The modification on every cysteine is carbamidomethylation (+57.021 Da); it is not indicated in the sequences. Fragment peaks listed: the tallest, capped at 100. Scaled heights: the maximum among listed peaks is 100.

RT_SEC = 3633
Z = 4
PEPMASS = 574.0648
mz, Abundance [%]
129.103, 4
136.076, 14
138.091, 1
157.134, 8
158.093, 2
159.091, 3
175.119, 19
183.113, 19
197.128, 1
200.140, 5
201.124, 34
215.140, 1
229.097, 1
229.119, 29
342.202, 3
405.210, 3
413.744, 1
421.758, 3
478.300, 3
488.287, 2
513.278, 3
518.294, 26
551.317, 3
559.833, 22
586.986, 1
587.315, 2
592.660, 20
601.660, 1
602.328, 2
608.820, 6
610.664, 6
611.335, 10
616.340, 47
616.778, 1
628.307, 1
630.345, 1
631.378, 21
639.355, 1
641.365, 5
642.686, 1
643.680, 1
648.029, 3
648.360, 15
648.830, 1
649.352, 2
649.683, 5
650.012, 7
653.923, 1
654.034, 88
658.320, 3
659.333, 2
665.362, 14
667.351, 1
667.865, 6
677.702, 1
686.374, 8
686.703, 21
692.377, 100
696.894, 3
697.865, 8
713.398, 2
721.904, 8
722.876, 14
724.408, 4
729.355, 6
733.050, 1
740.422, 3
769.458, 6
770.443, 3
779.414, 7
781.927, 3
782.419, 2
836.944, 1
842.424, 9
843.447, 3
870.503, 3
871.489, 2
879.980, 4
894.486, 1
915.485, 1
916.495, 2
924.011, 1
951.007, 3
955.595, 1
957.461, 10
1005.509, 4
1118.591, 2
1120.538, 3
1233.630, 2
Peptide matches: unknown
Observed mass: 2292.230 Da

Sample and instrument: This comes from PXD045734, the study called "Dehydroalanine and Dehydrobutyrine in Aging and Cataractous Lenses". Species: Homo sapiens. Sample conditions: material: lens fiber cells; extract: urea-insoluble fraction; lens region: outer nucleus. The protease here was trypsin. Acquisition details: instrument Q Exactive, fragmentation HCD.